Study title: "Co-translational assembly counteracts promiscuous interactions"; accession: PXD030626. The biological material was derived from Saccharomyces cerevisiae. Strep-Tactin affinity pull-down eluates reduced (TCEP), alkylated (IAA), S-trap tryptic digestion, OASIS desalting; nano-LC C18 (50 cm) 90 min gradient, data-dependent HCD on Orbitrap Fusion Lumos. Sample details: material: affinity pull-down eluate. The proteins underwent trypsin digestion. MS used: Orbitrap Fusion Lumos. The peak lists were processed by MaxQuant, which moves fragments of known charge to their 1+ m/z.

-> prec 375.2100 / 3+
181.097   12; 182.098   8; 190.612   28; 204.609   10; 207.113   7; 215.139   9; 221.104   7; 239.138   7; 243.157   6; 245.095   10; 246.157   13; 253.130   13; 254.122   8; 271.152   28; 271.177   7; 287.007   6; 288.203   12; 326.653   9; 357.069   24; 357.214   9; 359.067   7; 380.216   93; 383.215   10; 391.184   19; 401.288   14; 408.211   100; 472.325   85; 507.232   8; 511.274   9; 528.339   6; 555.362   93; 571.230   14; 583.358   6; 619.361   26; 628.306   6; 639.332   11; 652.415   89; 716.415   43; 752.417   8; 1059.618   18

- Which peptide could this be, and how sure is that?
  RNHPM[+15.9949]AIIR
P(correct): 0.99
Could also be: none

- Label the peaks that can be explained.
  204.61 b3²⁺, 243.16 a2, 245.10 internal PM[+15.9949], 254.12 b2-NH3, 271.15 b2, 271.18 y2-NH3, 288.20 y2, 326.65 b5²⁺, 380.22 a3, 391.18 b3-NH3, 401.29 y3, 408.21 b3, 472.33 y4, 555.36 y5-CH4SO, 619.36 y5, 652.42 y6-CH4SO, 716.42 y6

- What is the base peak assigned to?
  m/z 408.211: b3, the first 3 residues (RNH), charge 1+.

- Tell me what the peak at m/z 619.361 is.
  m/z 619.361 = y5; the last 5 residues (MAIIR), charge 1+.

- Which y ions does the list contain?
  y2, y3, y4, y5 and y6.

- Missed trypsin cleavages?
  It contains 1, located after R1.